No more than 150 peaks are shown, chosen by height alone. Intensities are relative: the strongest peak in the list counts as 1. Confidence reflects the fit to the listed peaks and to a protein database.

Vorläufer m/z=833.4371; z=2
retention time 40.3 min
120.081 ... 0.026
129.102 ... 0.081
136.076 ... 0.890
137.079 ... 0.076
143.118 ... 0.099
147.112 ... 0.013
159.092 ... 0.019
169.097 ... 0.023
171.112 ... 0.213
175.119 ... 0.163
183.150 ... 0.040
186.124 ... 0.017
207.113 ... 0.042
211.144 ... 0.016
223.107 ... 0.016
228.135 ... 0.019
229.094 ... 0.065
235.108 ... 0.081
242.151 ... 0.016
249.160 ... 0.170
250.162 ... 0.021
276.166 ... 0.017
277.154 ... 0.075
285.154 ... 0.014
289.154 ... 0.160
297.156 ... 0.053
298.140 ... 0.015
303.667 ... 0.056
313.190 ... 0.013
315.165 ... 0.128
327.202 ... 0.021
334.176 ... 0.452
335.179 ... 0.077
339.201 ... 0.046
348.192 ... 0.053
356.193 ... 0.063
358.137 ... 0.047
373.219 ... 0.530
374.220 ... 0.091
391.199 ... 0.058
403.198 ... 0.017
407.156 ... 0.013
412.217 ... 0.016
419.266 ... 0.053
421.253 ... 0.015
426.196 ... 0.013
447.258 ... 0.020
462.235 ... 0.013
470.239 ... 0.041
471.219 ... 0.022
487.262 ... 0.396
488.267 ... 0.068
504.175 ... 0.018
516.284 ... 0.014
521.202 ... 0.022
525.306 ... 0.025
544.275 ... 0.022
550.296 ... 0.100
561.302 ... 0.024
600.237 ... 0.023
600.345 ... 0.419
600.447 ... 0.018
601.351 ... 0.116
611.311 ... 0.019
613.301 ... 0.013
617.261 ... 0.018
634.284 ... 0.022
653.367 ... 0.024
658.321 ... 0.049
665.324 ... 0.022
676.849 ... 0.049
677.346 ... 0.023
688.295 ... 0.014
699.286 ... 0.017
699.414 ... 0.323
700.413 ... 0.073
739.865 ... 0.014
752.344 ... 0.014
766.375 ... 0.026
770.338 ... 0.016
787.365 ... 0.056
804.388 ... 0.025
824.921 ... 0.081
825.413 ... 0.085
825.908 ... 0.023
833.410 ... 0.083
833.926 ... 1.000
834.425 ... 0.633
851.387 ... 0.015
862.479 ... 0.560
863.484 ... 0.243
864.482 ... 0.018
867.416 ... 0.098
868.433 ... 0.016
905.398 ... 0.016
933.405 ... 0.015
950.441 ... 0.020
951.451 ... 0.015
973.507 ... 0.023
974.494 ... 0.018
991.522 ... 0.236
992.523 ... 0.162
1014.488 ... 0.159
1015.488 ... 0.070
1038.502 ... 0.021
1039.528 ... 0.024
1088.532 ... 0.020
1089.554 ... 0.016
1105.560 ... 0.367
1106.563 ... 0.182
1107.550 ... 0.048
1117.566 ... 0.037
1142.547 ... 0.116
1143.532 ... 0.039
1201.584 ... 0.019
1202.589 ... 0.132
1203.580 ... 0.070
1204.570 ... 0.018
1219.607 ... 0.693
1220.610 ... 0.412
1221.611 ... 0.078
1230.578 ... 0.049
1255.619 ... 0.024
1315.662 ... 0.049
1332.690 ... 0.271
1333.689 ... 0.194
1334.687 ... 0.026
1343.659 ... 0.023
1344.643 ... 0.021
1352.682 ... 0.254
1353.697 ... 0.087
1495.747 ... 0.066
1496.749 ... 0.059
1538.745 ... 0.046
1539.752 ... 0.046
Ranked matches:
1) VAYIND[Carbamidomethyl]AYVLNPTR, probability 60%
Explained peaks: 136.076 [imm. Y] | 1219.607 [y10] | 862.479 [y7] | 373.219 [y3] | 334.176 [b3] | 600.345 [y5] | 1220.610 [y10+i] | 487.262 [y4] | 1105.560 [y9] | 699.414 [y6] | 1332.690 [y11] | 863.484 [y7+i] | 171.112 [b2] | 1333.689 [y11+i] | 1106.563 [y9+i] | 249.160 [internal-YI-CO] | 175.119 [y1] | 1202.589 [y10-NH3] | 601.351 [y5+i] | 143.118 [a2] | 374.220 [y3+i] | 235.108 [internal-AY] | 824.921 [prec-NH3²⁺] | 1221.611 [y10+2i] | 335.179 [b3+i] | 137.079 [imm. Y+i] | 277.154 [internal-YI] | 700.413 [y6+i] | 488.267 [y4+i] | 1495.747 [y12] | 356.193 [y3-NH3] | 1496.749 [y12+i] | 391.199 [internal-YIN] | 787.365 [b7-NH3] | 419.266 [a4] | 348.192 [internal-AYI] | 1315.662 [y11-NH3] | 358.137 [internal-ND[Carbamidomethyl]A] | 207.113 [internal-AY-CO] | 470.239 [y4-NH3] | 1334.687 [y11+2i] | 804.388 [b7] | 561.302 [b5] | 544.275 [b5-NH3] | 471.219 [internal-IND[Carbamidomethyl]A] | 521.202 [internal-ND[Carbamidomethyl]AY] | 327.202 [internal-VLN] | 250.162 [internal-YI-CO+i] | 1088.532 [y9-NH3] | 447.258 [b4] | 228.135 [internal-IN] | 1201.584 [y10-H2O] | 864.482 [y7+2i] | 276.166 [y2] | 739.865 [y12-NH3²⁺] | 407.156 [internal-D[Carbamidomethyl]AY] | 462.235 [internal-AYIN]

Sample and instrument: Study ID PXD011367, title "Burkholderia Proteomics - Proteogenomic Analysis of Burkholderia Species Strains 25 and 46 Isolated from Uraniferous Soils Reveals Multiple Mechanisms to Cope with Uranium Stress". The sample was taken from Burkholderia sp. H5.7(2011). Proteolysis: trypsin. The mass spectrometer used for acquisition was Q Exactive.